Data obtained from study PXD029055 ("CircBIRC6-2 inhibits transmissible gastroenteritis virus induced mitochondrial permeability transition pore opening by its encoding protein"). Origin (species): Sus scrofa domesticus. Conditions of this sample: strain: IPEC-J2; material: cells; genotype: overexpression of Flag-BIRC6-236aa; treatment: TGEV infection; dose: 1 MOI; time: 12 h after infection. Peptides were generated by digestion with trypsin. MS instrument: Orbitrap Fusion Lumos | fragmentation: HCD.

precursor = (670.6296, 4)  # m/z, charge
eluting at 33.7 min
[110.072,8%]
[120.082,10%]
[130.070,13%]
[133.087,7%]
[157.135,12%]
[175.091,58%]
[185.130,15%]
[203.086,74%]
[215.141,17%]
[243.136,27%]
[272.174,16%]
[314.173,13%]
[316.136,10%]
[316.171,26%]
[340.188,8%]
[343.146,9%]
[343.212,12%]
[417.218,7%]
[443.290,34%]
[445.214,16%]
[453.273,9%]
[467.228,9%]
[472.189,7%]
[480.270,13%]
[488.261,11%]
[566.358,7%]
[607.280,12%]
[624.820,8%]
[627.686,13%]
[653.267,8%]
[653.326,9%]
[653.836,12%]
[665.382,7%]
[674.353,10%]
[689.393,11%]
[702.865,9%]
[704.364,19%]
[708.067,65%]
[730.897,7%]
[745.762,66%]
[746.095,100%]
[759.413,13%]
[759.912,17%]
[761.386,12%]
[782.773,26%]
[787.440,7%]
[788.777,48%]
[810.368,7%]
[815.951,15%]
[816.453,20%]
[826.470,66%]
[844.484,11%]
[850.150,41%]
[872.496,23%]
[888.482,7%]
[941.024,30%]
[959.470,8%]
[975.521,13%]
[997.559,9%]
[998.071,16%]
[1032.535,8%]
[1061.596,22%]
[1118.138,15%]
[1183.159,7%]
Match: unassigned
Measured neutral mass: 2678.489 Da